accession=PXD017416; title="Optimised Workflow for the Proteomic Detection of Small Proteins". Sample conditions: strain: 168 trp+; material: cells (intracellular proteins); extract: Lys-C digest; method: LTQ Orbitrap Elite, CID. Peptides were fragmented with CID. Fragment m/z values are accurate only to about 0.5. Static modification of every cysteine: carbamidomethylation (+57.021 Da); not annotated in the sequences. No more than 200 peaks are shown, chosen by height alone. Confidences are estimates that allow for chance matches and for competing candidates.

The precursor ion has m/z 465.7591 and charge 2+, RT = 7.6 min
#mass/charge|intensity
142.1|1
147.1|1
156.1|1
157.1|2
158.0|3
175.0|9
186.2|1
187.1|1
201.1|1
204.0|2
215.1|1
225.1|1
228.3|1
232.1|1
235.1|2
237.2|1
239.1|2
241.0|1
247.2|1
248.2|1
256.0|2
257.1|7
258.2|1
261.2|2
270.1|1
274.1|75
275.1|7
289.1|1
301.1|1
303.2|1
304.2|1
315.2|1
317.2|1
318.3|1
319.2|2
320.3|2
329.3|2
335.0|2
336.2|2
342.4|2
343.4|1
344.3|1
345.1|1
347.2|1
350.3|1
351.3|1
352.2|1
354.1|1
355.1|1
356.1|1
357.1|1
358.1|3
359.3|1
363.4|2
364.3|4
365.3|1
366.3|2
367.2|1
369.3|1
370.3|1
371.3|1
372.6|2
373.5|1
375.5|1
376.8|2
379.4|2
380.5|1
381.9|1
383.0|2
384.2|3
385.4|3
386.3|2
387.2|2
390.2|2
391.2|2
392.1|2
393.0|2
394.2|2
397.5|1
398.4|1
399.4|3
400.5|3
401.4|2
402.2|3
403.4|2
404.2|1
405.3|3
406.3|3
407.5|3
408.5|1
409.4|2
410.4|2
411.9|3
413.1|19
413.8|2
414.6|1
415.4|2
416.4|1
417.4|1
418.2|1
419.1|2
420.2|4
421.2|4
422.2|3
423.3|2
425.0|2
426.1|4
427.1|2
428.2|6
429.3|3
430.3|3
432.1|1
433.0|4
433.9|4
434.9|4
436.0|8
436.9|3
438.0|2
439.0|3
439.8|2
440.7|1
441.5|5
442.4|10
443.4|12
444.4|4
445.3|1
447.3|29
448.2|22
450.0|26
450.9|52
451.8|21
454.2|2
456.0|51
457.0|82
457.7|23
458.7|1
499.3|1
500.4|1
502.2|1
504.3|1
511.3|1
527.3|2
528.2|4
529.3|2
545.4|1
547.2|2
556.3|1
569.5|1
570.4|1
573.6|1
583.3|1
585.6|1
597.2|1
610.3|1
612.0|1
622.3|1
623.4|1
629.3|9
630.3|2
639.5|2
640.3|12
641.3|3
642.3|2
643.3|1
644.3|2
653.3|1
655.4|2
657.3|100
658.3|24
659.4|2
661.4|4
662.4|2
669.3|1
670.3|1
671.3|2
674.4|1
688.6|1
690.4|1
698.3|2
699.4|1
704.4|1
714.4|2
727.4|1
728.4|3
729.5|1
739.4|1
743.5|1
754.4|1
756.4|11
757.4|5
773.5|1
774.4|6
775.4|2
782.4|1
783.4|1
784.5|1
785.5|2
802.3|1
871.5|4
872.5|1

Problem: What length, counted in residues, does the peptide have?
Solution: It contains 8 residues.

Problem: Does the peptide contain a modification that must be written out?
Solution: No, nothing to report.

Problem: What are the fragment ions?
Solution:
| m/z | ion |
|---|---|
| 158.0 | y(1)-NH3 |
| 175.0 | y(1) |
| 257.1 | y(2)-NH3 |
| 274.1 | y(2) |
| 384.2 | b(3) |
| 457.0 | parent-H2O^2+ |
| 457.7 | parent-NH3^2+ |
| 528.2 | b(5) |
| 629.3 | a(6) |
| 640.3 | b(6)-NH3 |
| 641.3 | b(6)-NH3 M+1 |
| 657.3 | b(6) |
| 658.3 | b(6) M+1 |
| 756.4 | b(7) |
| 774.4 | y(7) |
| 775.4 | y(7) M+1 |

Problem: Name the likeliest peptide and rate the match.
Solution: RLNSGEVR
Reliability: 99%
Other contenders: none found

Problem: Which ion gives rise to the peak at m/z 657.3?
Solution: Peak at m/z 657.3, assigned b(6): the first 6 residues (RLNSGE), charge 1+.

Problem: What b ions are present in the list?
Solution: b3, b5, b6 and b7.